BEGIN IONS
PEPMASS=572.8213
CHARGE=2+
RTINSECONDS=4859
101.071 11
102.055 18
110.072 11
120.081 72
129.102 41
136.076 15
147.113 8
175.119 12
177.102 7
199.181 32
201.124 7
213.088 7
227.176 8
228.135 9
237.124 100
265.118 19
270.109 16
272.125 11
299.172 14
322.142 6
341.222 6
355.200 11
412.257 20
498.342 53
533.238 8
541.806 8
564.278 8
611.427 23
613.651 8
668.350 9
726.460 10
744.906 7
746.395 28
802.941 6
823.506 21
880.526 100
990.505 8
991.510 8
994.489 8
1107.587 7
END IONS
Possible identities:
#1 TYGPDIPLLR (secure)
Mods: none; Theoretical neutral mass: 1143.6288 Da; Mass error: -0.7 ppm; Bond coverage: 6 of 9; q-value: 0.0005; Observed mass: 1143.628 Da
Ion assignments:
| m/z | ion |
|---|---|
| 136.076 | imm(Y) |
| 175.119 | y1 |
| 199.181 | internal LL-CO |
| 213.088 | internal PD |
| 227.176 | internal LL |
| 237.124 | a2 |
| 265.118 | b2 |
| 270.109 | internal GPD |
| 322.142 | b3 |
| 412.257 | y7^2 |
| 498.342 | y4 |
| 611.427 | y5 |
| 726.460 | y6 |
| 823.506 | y7 |
| 880.526 | y8 |

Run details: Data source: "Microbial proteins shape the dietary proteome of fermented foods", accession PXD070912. Conditions of this sample: material: tempeh; extract: SDS lysate, S-Trap tryptic peptides. The peptides result from digestion with trypsin. Measured on Orbitrap Exploris 480 (HCD).